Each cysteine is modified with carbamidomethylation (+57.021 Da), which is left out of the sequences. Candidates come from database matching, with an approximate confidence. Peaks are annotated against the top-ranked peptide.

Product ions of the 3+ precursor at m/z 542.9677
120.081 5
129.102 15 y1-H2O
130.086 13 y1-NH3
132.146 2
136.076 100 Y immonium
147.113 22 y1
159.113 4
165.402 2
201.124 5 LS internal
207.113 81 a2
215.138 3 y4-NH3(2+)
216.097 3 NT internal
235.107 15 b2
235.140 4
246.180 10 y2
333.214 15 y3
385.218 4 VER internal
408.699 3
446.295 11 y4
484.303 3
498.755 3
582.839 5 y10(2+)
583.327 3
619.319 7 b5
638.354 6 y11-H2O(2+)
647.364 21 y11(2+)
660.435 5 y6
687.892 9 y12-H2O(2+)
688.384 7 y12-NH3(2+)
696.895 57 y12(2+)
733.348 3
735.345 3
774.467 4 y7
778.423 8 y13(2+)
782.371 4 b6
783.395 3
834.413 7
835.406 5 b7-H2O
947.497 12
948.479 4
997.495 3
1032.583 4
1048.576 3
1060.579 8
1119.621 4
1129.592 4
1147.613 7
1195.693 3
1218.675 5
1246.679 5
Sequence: AYVERYANTLLSVK
Confidence: near certain
Modifications: none | Molecular formula: C74H119N19O22 | Theoretical neutral mass: 1625.8777 Da | Mass error: +2.2 ppm | Bond coverage: 12 of 13 | Source protein: Ras GTPase-activating-like protein IQGAP2 (IQGAP2, Q13576) | Protein positions: 407-420 | Protein's organism: Homo sapiens | Precursor neutral mass: 1625.881 Da | Order not fixed by the main ion series: T9-L10

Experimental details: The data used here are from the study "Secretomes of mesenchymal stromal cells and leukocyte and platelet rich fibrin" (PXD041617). The analysed material came from Homo sapiens. Conditions of this sample: material: L-PRF conditioned medium; extract: conditioned medium, 3 kDa ultrafiltration. The proteins were cleaved with trypsin. Fragmentation: HCD; instrument: LTQ Orbitrap Elite.